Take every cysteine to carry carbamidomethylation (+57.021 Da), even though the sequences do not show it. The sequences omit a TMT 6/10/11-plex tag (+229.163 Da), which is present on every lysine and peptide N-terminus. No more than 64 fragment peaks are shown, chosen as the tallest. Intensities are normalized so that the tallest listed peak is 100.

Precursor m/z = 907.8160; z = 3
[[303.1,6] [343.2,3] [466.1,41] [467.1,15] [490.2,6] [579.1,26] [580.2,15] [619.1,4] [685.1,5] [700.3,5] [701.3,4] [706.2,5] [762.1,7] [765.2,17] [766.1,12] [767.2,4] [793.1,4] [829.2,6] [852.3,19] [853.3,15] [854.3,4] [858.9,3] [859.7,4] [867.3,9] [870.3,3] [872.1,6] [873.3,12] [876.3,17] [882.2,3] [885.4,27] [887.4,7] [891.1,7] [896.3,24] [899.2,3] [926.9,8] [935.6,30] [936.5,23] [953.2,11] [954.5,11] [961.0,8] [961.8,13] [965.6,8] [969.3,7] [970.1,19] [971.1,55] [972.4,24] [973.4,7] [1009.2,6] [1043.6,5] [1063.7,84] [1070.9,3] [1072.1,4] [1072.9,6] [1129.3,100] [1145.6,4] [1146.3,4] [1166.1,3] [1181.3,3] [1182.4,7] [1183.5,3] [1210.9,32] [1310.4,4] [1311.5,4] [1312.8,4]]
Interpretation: IFPIGDVPLETEDLTSWLYQR (99%)
PTMs: only the fixed ones
Elemental formula: C124[13C]4H194N27[15N]O37
Calculated mass: 2720.4264 Da
Mass error: -0.1 ppm
Explained intensity: 36%
Cleavages seen: 10 of 20
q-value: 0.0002
Source protein: Acyl-CoA:lysophosphatidylglycerol acyltransferase 1 (Lpgat1, Q91YX5)
Residues: 286-306
Observed mass: 2720.426 Da
Order not fixed by the main ion series: P3-I4, G5-V7, P8-L14, Q20-R21
Marked peaks: 303.1 y2 | 466.1 y3 | 579.1 y4 | 765.2 y5 | 852.3 y6 | 953.2 y7 | 343.2 b1 | 490.2 b2 | 700.3 b4 | 971.1 b7 | 885.4 b14²⁺ | 935.6 b15²⁺ | 1072.1 b17²⁺ | 970.1 b16-H2O²⁺ | 867.3 y14-NH3²⁺ or y14-H2O²⁺ | 926.9 b15-H2O²⁺ or b15-NH3²⁺ | 467.1 y3+i

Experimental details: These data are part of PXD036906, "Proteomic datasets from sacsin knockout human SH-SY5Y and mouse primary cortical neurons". Source organism: Mus musculus. Peptides were produced with trypsin as the protease. Tandem mass spectra were obtained by CID. The fragment scans are low resolution (about ±0.5 m/z).